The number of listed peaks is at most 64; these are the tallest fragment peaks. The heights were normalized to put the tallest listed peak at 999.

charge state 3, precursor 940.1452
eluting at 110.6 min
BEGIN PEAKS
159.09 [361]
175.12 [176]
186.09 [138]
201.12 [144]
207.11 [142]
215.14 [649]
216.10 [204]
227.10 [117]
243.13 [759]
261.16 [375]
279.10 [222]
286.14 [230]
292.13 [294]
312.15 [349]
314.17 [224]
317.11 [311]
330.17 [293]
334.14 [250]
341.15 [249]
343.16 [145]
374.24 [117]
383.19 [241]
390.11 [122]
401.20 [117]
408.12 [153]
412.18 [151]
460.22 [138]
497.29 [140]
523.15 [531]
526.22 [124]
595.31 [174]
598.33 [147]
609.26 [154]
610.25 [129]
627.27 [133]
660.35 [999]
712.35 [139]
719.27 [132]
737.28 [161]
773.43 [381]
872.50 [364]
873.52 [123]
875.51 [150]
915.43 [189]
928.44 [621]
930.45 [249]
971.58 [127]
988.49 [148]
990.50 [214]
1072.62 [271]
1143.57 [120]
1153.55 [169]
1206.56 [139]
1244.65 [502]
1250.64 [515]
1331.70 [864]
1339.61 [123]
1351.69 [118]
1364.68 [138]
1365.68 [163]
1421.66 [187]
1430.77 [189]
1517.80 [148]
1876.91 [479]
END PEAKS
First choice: IEASLDTLVPENANTPYDMKELINK - 0.90
Modifications: none | Formula: C123H200N30O43S | Precursor mass error: +1.1 ppm | Explained intensity: 34% | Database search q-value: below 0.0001 | Protein: Propionyl-CoA carboxylase beta chain (pccB, Q5LUG0) | Protein positions: 265-289 | Taxon: Ruegeria pomeroyi | Measured neutral mass: 2817.414 Da | Order not fixed by the main ion series: I1-E2, L5-L8, P10-N14, P16-D18, M19-L22, N24-K25
Peak annotations: y2 = 261.16, y3 = 374.24, y7 = 875.51, y10 = 1250.64, y11 = 1351.69, y16 = 1876.91, y17(2+) = 988.49, b2 = 243.13, b3 = 314.17, b4 = 401.20, y16-NH3(2+) = 930.45, b4-H2O = 383.19, b7-H2O = 712.35, a2 = 215.14, internal LDT-H2O = 312.15, internal LDT = 330.17, internal PEN = 341.15, internal PENA = 412.18, internal PENAN = 526.22, internal PENANT = 627.27
Probable co-eluting peptide: SFGASVSGDTVVLPGIMSR [z=2] - y1 = 175.12, b3 = 292.13, y6 = 660.35, y7 = 773.43, y8 = 872.50, y10 = 1072.62, y13 = 1331.70, y14 = 1430.77, y15 = 1517.80

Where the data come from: Organisms in this study: Alteromonas macleodii and Ruegeria pomeroyi DSS-3. Protease: trypsin. Spectra from Orbitrap Fusion.